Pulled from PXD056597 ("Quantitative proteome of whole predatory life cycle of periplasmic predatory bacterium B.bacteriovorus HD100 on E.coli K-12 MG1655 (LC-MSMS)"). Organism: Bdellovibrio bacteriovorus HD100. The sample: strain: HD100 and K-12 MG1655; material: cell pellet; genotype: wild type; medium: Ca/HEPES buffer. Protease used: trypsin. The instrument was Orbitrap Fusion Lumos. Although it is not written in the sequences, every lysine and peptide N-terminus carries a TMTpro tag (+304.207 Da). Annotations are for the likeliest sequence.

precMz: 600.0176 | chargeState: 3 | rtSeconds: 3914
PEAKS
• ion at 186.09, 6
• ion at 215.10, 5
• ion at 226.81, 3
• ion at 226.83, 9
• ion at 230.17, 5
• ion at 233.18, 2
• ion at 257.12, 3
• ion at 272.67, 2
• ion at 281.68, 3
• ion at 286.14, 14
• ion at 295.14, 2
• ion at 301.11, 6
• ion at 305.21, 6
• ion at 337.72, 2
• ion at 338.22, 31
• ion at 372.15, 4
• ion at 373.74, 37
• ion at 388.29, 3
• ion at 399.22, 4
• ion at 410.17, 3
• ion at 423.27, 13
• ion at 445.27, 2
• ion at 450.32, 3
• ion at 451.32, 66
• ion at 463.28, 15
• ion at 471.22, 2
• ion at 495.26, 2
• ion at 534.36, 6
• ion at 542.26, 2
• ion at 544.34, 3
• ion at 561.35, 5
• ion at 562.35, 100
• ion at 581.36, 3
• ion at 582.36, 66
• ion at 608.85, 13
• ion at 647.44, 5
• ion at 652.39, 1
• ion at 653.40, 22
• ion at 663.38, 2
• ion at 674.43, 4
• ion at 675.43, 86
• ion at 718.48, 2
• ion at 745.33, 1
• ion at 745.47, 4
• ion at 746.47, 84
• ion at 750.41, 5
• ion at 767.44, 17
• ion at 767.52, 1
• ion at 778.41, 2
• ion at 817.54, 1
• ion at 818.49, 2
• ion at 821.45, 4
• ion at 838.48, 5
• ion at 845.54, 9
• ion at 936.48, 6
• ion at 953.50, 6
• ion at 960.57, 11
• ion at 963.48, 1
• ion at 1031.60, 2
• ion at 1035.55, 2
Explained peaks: int. AN at 186.09 | int. VD at 215.10 | int. ANA at 257.12 | int. AVD at 286.14 | int. DAN at 301.11 | tag ion at 305.21 | int. DANA at 372.15 | int. IAVD at 399.22 | b2-H2O at 445.27 | y1 at 451.32 | b2 at 463.28 | a3 at 534.36 | b3-H2O at 544.34 | b3 at 562.35 | y2 at 582.36 | a4 at 647.44 | y3 at 653.40 | b4 at 675.43 | a5 at 718.48 | b5 at 746.47 | y4-NH3 at 750.41 | y4 at 767.44 | a6 at 817.54 | y5-NH3 at 821.45 | y5 at 838.48 | b6 at 845.54 | y6-NH3 at 936.48 | y6 at 953.50 | b7 at 960.57 | b8 at 1031.60 | y7-NH3 at 1035.55
Candidate peptides: {"GTVIAVDANAMK": "99%"}
Modifications: only the fixed ones
Elemental formula: C66[13C]14H138N16[15N]4O23S
Monoisotopic mass: 1797.0316 Da
Bonds covered: 10 of 11
From protein: Large ribosomal subunit protein uL24 (rplX, Q6MPB7)
Residues: 23-34
Protein's organism: Bdellovibrio bacteriovorus
Measured neutral mass: 1797.031 Da
Order not shown by the fragments: G1-T2